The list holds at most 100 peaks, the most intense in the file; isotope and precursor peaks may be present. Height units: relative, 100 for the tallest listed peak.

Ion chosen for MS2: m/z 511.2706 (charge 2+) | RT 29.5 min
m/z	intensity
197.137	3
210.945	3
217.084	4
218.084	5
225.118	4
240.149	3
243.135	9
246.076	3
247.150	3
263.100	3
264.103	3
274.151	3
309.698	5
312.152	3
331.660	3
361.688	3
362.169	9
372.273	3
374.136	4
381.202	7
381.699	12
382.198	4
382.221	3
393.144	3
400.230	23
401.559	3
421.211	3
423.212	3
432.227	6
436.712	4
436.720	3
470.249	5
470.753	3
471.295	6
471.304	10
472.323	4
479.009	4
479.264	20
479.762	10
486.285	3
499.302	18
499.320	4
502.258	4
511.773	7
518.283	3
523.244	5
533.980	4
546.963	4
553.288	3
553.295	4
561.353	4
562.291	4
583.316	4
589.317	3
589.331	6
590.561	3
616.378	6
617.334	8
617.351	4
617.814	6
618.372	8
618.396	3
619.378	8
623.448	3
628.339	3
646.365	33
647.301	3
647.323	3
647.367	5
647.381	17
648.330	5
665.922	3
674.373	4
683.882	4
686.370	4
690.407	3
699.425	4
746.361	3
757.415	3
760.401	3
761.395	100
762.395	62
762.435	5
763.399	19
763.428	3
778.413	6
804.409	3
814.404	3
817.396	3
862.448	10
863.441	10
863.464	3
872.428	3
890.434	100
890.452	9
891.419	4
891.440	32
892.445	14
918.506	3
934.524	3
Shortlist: {"SGVRVFDEL": "secure"}
Formula: C45H72N12O15 | Monoisotopic mass: 1020.5240 Da | Precursor mass error: +2.6 ppm | Intensity explained: 59% | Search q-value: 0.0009 | Order taken from the database: S1-V3
Fragment annotation:
| m/z | ion |
|---|---|
| 523.244 | y4 |
| 778.413 | y6 |
| 400.230 | b4 |
| 499.302 | b5 |
| 646.365 | b6 |
| 761.395 | b7 |
| 381.202 | b7 2+ |
| 890.434 | b8 |
| 243.135 | y2-H2O |
| 760.401 | y6-H2O |
| 382.221 | b4-H2O |
| 872.428 | b8-H2O |
| 436.720 | b8-H2O 2+ |
| 471.304 | a5 |
| 618.372 | a6 |
| 862.448 | a8 |
| 502.258 | precursor-H2O 2+ |
| 362.169 | internal-VFD |
| 647.367 | b6 isotope |
| 762.395 | b7 isotope |
| 763.399 | b7 2nd isotope |
| 891.440 | b8 isotope |
| 892.445 | b8 2nd isotope |

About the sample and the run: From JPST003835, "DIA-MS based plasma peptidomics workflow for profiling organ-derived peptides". Species sampled: Mus musculus. Experimental condition: material: plasma; extract: endogenous peptide extract. The peptides were not produced by a protease digestion step. What were the spectra measured on? timsTOF HT.